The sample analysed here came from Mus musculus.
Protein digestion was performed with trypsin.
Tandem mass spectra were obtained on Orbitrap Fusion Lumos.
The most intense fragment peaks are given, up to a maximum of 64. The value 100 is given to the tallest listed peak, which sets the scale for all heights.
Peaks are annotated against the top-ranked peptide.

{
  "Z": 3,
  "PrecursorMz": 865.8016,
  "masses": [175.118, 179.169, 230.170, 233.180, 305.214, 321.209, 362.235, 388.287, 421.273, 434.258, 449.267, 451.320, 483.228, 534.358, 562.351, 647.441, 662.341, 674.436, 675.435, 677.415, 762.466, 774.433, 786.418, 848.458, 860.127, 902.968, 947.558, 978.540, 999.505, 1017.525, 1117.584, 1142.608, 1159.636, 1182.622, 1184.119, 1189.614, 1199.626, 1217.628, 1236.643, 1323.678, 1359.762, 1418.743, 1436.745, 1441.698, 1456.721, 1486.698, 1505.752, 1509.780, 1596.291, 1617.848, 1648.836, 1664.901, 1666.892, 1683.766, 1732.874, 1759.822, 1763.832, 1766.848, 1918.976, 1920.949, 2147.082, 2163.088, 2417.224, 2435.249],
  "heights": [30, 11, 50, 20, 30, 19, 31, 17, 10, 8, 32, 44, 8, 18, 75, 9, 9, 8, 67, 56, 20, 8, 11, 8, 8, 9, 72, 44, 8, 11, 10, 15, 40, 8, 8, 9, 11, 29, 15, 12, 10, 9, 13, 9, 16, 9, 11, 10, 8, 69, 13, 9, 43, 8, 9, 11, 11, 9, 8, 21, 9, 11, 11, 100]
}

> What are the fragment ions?
y1 +K[TMTpro]: 451.320
y3 +PE: 677.415
y5 +RN: 947.558
y7 +PD: 1159.636
y9 +SL: 1359.762
y12 +SGN: 1617.848
y13 +D: 1732.874
y15 +ST: 1920.949
y16^2+ +I: 1017.525
y18^2+ +SL: 1117.584
b1 +[TMTpro]-G: 362.235
b2 +S: 449.267
b3 +L: 562.351
b4 +I: 675.435
b5 +S: 762.466
b7 +TD: 978.540
b10 +SGN: 1236.643
b11 +S: 1323.678
b12 +L: 1436.745
b14 +PD: 1648.836
b15^2+ +R: 902.968
b16 +N: 1918.976
y4-17: 774.433
y7-17: 1142.608
b12-18: 1418.743
b17-18^2+: 999.505
a2: 421.273
a3: 534.358
a4: 647.441
precursor-17^3+: 860.127
int. PDRN: 483.228
whole tag: 305.214

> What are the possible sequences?
[TMTpro]-GSLISTDSGNSLPDRNPEK[TMTpro]
Reliability: very high, 99%
Next best: none found

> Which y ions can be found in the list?
y1, y3, y5, y7, y9, y12, y13, y15, y16 and y18.

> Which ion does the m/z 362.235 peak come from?
mz=362.235; ion=b1; description=the first residue (G), charge 1+

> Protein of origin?
Dedicator of cytokinesis protein 9 (Dock9, Q8BIK4), residues 1263 to 1281.

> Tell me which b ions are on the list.
b1, b2, b3, b4, b5, b7, b10, b11, b12, b14, b15 and b16.